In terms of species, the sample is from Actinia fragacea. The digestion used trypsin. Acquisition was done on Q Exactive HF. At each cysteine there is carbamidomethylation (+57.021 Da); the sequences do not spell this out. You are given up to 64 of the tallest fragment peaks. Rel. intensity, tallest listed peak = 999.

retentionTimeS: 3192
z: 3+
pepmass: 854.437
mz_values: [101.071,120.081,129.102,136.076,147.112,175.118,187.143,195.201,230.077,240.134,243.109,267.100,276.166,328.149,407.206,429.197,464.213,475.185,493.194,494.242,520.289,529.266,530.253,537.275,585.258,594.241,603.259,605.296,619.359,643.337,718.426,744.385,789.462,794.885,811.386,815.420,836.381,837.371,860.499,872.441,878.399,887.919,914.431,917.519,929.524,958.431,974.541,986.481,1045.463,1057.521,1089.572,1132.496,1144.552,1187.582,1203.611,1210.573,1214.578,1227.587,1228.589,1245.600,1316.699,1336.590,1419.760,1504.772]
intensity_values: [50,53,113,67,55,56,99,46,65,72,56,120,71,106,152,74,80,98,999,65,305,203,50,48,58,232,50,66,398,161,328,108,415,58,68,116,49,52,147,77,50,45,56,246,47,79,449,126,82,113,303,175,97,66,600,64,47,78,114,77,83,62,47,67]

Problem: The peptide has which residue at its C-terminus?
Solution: Arginine, written R.

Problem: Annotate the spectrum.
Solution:
175.118: y1
230.077: ND internal
240.134: b2-H2O
243.109: AGN internal
276.166: y2
407.206: y3
520.289: y4
529.266: b11 2+
530.253: b5
619.359: y5
643.337: b6
718.426: y6
744.385: b7
789.462: y7
815.420: b8
860.499: y8
872.441: b9
878.399: b19-NH3 2+
917.519: y9
974.541: y10
986.481: b10
1057.521: b11
1089.572: y11
1144.552: b12
1203.611: y12
1227.587: b13-H2O
1228.589: b13-H2O 13C
1245.600: b13
1316.699: y13
1504.772: y15

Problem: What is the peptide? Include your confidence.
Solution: KENGTITAGNASTLNDGGAAVVLMTR
Estimated confidence: very high
Another precursor seems to contribute: GSLGGGFSSGGFSGGSFSR (2+, m/z 854.39): y10 958.431, y11 1045.463, y12 1132.496, y14 1336.590